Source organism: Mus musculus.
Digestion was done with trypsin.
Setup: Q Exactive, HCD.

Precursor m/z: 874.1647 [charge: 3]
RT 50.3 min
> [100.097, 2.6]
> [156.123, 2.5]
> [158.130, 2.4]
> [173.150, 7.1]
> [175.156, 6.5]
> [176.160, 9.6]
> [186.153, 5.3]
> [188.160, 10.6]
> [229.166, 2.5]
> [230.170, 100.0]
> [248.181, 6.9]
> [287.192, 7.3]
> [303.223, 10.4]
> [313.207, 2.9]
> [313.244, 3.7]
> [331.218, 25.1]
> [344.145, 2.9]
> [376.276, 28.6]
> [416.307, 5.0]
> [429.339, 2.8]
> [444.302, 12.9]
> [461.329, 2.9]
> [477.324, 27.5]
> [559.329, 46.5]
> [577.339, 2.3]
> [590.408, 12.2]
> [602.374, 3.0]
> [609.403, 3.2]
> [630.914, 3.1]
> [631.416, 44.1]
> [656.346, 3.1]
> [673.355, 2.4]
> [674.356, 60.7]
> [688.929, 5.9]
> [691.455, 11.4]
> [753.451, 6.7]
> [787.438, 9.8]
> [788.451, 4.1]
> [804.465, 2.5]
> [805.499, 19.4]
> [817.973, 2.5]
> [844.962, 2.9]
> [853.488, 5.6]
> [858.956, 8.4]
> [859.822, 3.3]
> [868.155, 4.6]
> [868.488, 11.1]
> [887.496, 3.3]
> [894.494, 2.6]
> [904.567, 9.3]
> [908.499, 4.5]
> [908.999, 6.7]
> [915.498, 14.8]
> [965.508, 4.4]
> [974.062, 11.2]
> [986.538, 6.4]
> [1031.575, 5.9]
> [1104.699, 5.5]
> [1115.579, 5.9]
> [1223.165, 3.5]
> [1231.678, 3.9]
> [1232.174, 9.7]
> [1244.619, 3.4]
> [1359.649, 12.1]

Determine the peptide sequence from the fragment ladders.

The precursor m/z of 874.1647 at charge 3+ translates to a neutral mass of 2619.472 Da.

The y series goes from the C-terminus, and its starting value is water plus a proton (19.018):
y1 376.276: +357.258 = K(+229.16)
y2 477.324: +101.048 = T
y3 590.408: +113.084 = L/I
y4 691.455: +101.047 = T
y5 805.499: +114.044 = N
y6 904.567: +99.068 = V
Last y -> MH+ (whole peptide): 1715.91 = a stretch of undetermined residues

b series (read from the N-terminus; start 1.007, a proton):
b1 331.218: +330.211 = T with the terminal +229.16
b2 444.302: +113.084 = L/I
b3 559.329: +115.027 = D
b4 674.356: +115.027 = D
b5 787.438: +113.082 = L/I
b6 915.498: +128.060 = Q
b7 986.538: +71.040 = A
b8 1115.579: +129.041 = E
b9 1244.619: +129.040 = E
b10 1359.649: +115.030 = D

The complement of y 904.567 lies 357.27 from b 1359.649: K(+229.16)

It matches [TMT6plex]-TLDDLQAEEDK[TMT6plex]VNTLTK[TMT6plex], which is 2619.458 Da by calculation. The ladders do not distinguish L from I.

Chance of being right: 0.99
Annotated peaks: tag ion = 230.17, b4 = 674.36, b3 = 559.33, y7^2 = 631.42, y1 = 376.28, y2 = 477.32, b1 = 331.22, y5 = 805.50, b6 = 915.50, b2 = 444.30, y3 = 590.41, b10 = 1359.65, y4 = 691.46, y13^2 = 974.06, p-NH3^3 = 868.49, a1 = 303.22, b5 = 787.44, y6 = 904.57, b11^2 = 858.96, y3-NH3^2 = 287.19, y9^2 = 753.45, y12-NH3^2 = 909.00, b7 = 986.54, b8 = 1115.58, y8^2 = 688.93, y14^2 = 1031.58, y11^2 = 853.49, a2 = 416.31, p-H2O^3 = 868.16, b12^2 = 908.50, b13^2 = 965.51, b9 = 1244.62, b4-H2O = 656.35, internal LDD = 344.15, y10^2 = 817.97